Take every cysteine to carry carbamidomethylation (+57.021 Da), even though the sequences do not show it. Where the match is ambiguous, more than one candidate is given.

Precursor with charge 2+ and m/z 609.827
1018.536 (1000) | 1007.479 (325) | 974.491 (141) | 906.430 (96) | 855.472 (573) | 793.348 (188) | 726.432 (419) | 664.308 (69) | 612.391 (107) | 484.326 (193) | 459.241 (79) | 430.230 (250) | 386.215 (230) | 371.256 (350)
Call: SLYENQLPVR
Confidence in the match: confident, 99%
Modified residues: none | Elemental formula: C54H87N15O17 | Calculated mass: 1217.6404 Da | Intensity explained: 57% | Bonds covered: 5 of 9 | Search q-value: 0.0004 | Order taken from the database: S1-L2, L7-R10
Peak identities:
mz,ion
484.326,y4
612.391,y5
726.432,y6
855.472,y7
1018.536,y8

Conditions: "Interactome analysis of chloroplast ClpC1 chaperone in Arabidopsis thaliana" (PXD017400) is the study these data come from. Species sampled: Arabidopsis thaliana. Strep-Tactin XT affinity purification, SDS-PAGE, 6 gel slices per lane, in-gel trypsin digestion, nanoLC C18 100 min gradient, Q Exactive data-dependent MS/MS. Sample details: material: rosette leaf, StrepTactin affinity eluate. For digestion, trypsin was used. The instrument in this experiment was Q Exactive.